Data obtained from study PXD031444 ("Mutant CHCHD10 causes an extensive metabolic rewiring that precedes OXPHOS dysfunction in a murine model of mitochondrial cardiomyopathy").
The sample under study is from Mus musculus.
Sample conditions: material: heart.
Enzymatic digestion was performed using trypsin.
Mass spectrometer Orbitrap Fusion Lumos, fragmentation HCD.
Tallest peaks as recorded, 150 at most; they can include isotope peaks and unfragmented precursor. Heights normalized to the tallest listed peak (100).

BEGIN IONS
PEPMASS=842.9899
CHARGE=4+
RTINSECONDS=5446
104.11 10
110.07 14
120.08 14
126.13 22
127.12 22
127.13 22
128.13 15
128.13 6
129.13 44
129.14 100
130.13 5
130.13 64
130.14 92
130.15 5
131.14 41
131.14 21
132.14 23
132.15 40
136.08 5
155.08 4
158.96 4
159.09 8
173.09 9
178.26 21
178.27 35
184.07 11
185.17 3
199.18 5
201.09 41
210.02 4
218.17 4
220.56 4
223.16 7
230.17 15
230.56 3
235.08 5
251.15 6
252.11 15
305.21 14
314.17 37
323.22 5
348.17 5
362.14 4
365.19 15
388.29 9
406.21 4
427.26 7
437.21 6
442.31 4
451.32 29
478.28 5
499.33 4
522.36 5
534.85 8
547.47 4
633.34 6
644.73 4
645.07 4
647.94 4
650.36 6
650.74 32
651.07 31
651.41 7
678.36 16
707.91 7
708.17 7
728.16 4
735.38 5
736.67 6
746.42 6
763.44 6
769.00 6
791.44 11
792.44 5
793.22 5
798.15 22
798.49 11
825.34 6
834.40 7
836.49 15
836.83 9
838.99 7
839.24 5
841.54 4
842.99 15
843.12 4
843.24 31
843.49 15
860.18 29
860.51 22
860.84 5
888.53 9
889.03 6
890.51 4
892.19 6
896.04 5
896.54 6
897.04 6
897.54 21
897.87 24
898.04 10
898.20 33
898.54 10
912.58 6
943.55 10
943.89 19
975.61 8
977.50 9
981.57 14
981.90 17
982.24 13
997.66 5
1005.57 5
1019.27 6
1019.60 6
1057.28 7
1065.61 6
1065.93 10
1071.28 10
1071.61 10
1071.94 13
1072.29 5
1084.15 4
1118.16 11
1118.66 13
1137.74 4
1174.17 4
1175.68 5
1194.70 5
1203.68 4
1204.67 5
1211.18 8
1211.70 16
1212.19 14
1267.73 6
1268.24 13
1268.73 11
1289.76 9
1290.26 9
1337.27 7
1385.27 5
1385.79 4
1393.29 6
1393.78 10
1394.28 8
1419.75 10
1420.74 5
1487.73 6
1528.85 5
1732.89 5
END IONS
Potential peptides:
1) AEIINHLADLLTDQREEILLANK[TMTpro]K[TMTpro] [99%]
PTMs: a TMTpro tag on K23 and a TMTpro tag on K24 | Precursor mass error: -0.6 ppm | Explained intensity: 64% | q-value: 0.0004 | From protein: Delta-1-pyrroline-5-carboxylate synthase (Aldh18a1, Q9Z110) | Position in protein: 386-409 | Organism: Mus musculus | Observed mass: 3367.930 Da | Order taken from the database: A1-E2, T12-D13, Q14-E16, E17-I18
Ion assignments: reporter ion = 129.14, reporter ion = 130.14, reporter ion = 130.13, reporter ion = 129.13, b2 = 201.09, reporter ion = 131.14, reporter ion = 132.15, b3 = 314.17, y11^3 = 650.74, y11^3 M+1 = 651.07, precursor^4 M+1 = 843.24, y17^3 = 860.18, y1 = 451.32, reporter ion = 132.14, reporter ion = 127.13, y15^3 = 798.15, reporter ion = 126.13, y17^3 M+1 = 860.51, reporter ion = 127.12, reporter ion = 131.14, y19^3 M+1 = 943.89, y20^3 M+1 = 981.90, b6 = 678.36, precursor^4 M+2 = 843.49, reporter ion = 128.13, precursor^4 = 842.99, y16^3 = 836.49, internal NH = 252.11, internal INH = 365.19, H immonium = 110.07, whole tag = 305.21, y20^3 = 981.57, y20^3 M+2 = 982.24, y15^3 M+1 = 798.49, b7 = 791.44, y19^3 = 943.55, b13 = 1419.75, y16^3 M+1 = 836.83, a2 = 173.09, y17^2 = 1289.76, b9 = 977.50, y17^2 M+1 = 1290.26, y4^2 = 534.85, y11^2 = 975.61, internal HL-28 = 223.16, y11^3 M+2 = 651.41, b4 = 427.26, y8^2 = 769.00, y21^3 = 1019.27, a7 = 763.44, a6 = 650.36, internal HLAD = 437.21, reporter ion = 128.13, y21^3 M+1 = 1019.60, internal HL = 251.15, a11 = 1175.68, y17^3 M+2 = 860.84, reporter ion = 130.15, internal IINH = 478.28, y3 = 997.66, b7 M+1 = 792.44, reporter ion = 130.13, y6^2 = 647.94, y3^2 = 499.33, b11 = 1203.68, y2^2 = 442.31